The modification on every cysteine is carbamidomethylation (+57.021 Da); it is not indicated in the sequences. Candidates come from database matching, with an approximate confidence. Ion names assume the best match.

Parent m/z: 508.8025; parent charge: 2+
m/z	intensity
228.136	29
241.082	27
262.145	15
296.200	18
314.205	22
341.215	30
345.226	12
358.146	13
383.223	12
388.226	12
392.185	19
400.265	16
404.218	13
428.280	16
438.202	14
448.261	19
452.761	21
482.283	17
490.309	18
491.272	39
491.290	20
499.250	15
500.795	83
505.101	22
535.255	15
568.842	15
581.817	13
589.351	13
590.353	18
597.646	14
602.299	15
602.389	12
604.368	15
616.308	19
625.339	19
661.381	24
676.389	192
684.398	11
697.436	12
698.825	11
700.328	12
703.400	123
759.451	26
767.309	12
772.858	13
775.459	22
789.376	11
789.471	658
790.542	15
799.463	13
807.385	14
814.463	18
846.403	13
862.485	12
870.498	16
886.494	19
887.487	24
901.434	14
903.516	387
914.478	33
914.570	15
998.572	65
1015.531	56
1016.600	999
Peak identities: 262.145: y2; 589.351: y4; 676.389: y5; 789.471: y6; 903.516: y7; 228.136: b2; 341.215: b3; 870.498: b7; 886.494: y7-NH3; 1016.600: precursor
Leading candidate: INLSK[hydroxyisobutyryl]IDK (confidence 75%); INLSKIDK[hydroxyisobutyryl] (confidence 10%)
The fragments leave the site open.

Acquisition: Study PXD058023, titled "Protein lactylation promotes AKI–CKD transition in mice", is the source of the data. Derived from Mus musculus. Sample details: material: kidney. The proteins underwent trypsin digestion. Instrument | timsTOF Pro. Where isotope peaks gave a fragment's charge, it was converted to its singly charged m/z.